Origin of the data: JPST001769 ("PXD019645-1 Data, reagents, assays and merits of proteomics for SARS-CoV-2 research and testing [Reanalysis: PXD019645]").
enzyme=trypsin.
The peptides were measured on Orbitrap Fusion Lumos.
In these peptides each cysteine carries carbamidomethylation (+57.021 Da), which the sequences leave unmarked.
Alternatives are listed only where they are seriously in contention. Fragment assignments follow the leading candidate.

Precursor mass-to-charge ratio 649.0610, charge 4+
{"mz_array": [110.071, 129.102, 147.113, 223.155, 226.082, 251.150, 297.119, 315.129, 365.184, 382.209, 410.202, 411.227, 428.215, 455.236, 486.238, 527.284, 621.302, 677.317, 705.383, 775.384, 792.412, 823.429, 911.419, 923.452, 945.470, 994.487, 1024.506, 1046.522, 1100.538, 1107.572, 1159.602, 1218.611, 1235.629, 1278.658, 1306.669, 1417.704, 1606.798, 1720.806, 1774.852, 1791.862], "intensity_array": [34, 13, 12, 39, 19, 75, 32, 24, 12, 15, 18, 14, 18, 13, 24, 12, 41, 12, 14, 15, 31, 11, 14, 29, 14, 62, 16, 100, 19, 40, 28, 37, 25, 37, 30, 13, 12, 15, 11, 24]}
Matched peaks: internal HL at 251.15 | y9 at 994.49 | y10 at 1107.57 | internal HL-CO at 223.16 | y11-NH3 at 1218.61 | H immonium at 110.07 | b3-H2O at 297.12 | y7 at 792.41 | y12 at 1306.67 | y8 at 923.45 | y11 at 1235.63 | b3 at 315.13 | y17 at 1791.86 | b2-H2O at 226.08 | b4 at 428.22 | b4-H2O at 410.20 | y7-NH3 at 775.38 | y16 at 1720.81 | y6 at 705.38 | y13-NH3 at 1417.70 | y4 at 455.24 | y1-H2O at 129.10 | y1 at 147.11 | b5 at 527.28
Best hit: ENALVQM(ox)ADGNQAQLAMSHLNGHK
Confidence in the match: secure, 99%
PTMs: oxidation on M7
Molecular formula: C106H173N35O37S2
Calculated monoisotopic mass: 2592.2173 Da
Matched intensity: 63%
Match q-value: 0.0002
Neutral mass: 2592.215 Da
Residues whose order the peaks leave open: E1-A3, Q6-M7, D9-Q12, H19-L20, N21-H23